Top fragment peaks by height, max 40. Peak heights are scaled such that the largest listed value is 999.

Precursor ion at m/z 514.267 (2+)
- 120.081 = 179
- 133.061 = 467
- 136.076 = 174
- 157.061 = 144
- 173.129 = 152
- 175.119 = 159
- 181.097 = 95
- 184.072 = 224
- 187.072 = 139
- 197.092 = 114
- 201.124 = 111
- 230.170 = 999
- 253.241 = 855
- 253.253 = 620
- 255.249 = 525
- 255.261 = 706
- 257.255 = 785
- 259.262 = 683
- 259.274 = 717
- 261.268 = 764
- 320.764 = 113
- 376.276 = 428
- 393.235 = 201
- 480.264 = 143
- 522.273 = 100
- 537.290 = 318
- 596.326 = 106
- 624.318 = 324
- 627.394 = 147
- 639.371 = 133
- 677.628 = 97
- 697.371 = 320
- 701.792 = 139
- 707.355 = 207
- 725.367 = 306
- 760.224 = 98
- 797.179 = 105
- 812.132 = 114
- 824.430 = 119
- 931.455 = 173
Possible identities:
  [+229.1629]-YSGSTVAN - 0.99
Formula: C41[13C]4H71N10[15N]O16
Theoretical neutral mass: 1026.5185 Da
Intensity explained: 31%
Cleavages seen: 7 of 7
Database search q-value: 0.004
Source protein: Hemicentin (MGAL_10B047027, A0A8B6FU41)
Protein's organism: Mytilus galloprovincialis
Peak identities: 133.061 y1, 136.076 imm(Y), 187.072 y2-NH3, 230.170 whole tag, 393.235 b1, 480.264 b2, 537.290 b3, 596.326 a4, 624.318 b4, 697.371 a5, 707.355 b5-H2O, 725.367 b5, 824.430 b6

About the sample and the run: organism=Mytilus galloprovincialis. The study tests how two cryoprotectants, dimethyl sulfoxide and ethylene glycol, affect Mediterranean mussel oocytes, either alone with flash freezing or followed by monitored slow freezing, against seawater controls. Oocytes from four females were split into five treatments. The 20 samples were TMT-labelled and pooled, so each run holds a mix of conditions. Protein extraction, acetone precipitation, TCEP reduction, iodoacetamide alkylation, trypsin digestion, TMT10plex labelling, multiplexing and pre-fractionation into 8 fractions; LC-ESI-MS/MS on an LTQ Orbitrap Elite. Sample details: material: oocytes; multiplexed conditions: seawater control, DMSO 1.5 M, ethylene glycol 1.5 M, each cryoprotectant with flash freezing or monitored slow freezing; fraction: 2. Protein digestion was performed with trypsin. MS/MS acquired on LTQ Orbitrap Elite.